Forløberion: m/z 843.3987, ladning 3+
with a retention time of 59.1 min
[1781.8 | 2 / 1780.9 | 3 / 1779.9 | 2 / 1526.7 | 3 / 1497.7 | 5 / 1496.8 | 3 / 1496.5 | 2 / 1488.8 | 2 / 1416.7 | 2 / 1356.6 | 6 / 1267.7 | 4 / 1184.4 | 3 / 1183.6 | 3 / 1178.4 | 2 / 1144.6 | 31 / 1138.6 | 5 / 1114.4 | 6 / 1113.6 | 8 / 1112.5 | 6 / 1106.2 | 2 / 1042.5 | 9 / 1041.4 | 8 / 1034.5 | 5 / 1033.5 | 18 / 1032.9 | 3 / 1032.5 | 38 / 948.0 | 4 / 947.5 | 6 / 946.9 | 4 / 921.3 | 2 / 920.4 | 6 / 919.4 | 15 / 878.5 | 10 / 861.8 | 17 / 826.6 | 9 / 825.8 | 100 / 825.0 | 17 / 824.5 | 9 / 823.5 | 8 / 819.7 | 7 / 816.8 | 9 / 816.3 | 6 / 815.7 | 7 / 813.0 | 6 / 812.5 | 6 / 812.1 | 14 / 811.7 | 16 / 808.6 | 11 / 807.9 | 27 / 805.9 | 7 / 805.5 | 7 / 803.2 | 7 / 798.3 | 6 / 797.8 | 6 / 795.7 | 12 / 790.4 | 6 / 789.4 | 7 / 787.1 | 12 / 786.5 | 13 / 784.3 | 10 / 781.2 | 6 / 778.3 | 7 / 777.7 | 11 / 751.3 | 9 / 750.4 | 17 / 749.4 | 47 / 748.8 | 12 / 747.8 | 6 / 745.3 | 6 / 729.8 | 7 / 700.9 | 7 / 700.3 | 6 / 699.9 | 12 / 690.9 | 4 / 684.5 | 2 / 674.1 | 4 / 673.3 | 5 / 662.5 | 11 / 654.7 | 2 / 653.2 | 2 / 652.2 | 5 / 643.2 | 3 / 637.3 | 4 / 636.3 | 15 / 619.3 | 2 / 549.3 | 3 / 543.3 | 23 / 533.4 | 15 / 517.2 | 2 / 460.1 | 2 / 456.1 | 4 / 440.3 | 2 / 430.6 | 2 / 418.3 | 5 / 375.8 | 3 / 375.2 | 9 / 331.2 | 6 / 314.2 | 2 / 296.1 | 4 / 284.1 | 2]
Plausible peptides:
1) [TMTpro]-DTDPADLPDTAAYEPPDHQR | 99%
Elemental formula: C102[13C]7H163N27[15N]2O40 | Precursor mass error: -1.8 ppm | Explained intensity: 40% | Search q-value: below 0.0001 | Source protein: phospholipase C (KY5_7016, A0A291QKM9) | Position in protein: 454-473 | Precursor neutral mass: 2527.174 Da | Order not fixed by the main ion series: D1-D3, P4-D6, P8-T10, P16-D17, Q19-R20
Matched peaks:
- 440.3: y3
- 652.2: y5
- 749.4: y6
- 375.2: y6++
- 878.5: y7
- 1041.4: y8
- 1112.5: y9
- 1183.6: y10
- 748.8: y13++
- 805.5: y14++
- 946.9: y17++
- 636.3: b3
- 919.4: b6
- 1032.5: b7
- 673.3: b10++
- 1416.7: b11
- 825.8: b13++
- 1779.9: b14
- 1113.6: b18++
- 786.5: b5-H2O
- 699.9: b11-H2O++
- 637.3: b3 iso1
- 653.2: y5 iso1
- 750.4: y6 iso1
- 920.4: b6 iso1

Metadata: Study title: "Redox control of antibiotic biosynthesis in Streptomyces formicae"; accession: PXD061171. This one is from Streptomyces formicae. Conditions of this sample: material: whole-cell biomass; medium: SFM agar; time: 5 days growth. Enzymatic digestion was performed using trypsin. Instrument and fragmentation method: Orbitrap Eclipse, CID. Fragments were measured at unit resolution, so match them within 0.5 m/z.